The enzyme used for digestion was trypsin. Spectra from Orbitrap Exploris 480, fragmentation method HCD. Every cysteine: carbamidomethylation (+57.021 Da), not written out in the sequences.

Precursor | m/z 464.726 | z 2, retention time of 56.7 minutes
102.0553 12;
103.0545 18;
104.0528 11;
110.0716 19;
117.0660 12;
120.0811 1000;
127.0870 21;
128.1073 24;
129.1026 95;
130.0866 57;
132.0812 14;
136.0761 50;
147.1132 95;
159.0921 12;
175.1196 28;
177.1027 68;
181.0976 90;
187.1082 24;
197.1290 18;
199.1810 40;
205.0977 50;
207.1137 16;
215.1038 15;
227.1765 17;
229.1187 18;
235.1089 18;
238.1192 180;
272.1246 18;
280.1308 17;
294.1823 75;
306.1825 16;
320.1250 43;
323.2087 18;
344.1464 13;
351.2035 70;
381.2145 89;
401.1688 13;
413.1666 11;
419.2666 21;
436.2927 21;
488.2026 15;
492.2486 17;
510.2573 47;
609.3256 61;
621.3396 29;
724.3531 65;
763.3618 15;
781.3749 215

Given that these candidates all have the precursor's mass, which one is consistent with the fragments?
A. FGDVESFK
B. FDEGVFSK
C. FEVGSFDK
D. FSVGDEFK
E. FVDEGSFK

A fits best. Matched b and y ions per candidate: 9 for A, 3 for B, 2 for C, 4 for D and 4 for E.

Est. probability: 99%
Annotated peaks:
m/z 147.1132: y1
m/z 294.1823: y2
m/z 381.2145: y3
m/z 510.2573: y4
m/z 609.3256: y5
m/z 724.3531: y6
m/z 781.3749: y7
m/z 205.0977: b2
m/z 320.1250: b3
m/z 129.1026: y1-18
m/z 130.0866: y1-17
m/z 492.2486: y4-18
m/z 763.3618: y7-18
m/z 177.1027: a2
m/z 187.1082: int. DV-28
m/z 207.1137: int. SF-28
m/z 215.1038: int. DV
m/z 229.1187: int. VE
m/z 235.1089: int. SF
m/z 272.1246: int. GDV
m/z 344.1464: int. DVE
m/z 401.1688: int. GDVE
m/z 102.0553: Imm-E
m/z 120.0811: Imm-F